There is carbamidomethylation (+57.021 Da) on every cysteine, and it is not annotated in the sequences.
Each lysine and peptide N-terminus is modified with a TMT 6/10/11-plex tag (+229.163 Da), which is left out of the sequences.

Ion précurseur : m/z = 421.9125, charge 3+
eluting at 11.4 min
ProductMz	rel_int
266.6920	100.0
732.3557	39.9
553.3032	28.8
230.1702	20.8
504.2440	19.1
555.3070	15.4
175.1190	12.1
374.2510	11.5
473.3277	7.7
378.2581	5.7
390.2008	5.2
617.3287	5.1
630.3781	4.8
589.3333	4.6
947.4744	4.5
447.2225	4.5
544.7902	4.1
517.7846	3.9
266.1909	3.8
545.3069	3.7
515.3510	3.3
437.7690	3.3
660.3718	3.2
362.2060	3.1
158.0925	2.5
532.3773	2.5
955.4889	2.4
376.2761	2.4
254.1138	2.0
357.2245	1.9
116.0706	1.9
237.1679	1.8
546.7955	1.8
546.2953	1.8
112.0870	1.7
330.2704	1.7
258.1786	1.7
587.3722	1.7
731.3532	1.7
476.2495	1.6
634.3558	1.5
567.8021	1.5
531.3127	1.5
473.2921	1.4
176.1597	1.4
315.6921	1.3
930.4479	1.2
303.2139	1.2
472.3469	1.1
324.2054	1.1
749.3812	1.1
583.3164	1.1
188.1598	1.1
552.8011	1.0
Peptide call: CGGIDKR
Certainty: 99%
Calculated mass: 1262.7171 Da | Error: -1.1 ppm | Intensity explained: 66% | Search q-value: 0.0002
Ion assignments: 266.6920: y2(2+), 732.3557: b5, 230.1702: cleaved tag, 504.2440: b3, 175.1190: y1, 390.2008: b1, 617.3287: b4, 630.3781: y3-17, 589.3333: a4, 447.2225: b2, 545.3069: b6(2+), 515.3510: y2-17, 437.7690: y6(2+), 362.2060: a1, 158.0925: y1-17, 532.3773: y2, 112.0870: immonium R-17, 258.1786: y2-17(2+), 476.2495: a3, 473.2921: int(DK), 315.6921: y3-17(2+), 324.2054: y3(2+)

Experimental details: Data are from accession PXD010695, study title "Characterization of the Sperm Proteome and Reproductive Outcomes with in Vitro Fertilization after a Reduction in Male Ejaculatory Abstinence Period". Biological source: Homo sapiens. Sample conditions: material: sperm from semen; clinical group: normal. Proteolytic enzyme: trypsin. Data were collected with HCD fragmentation on Orbitrap Fusion.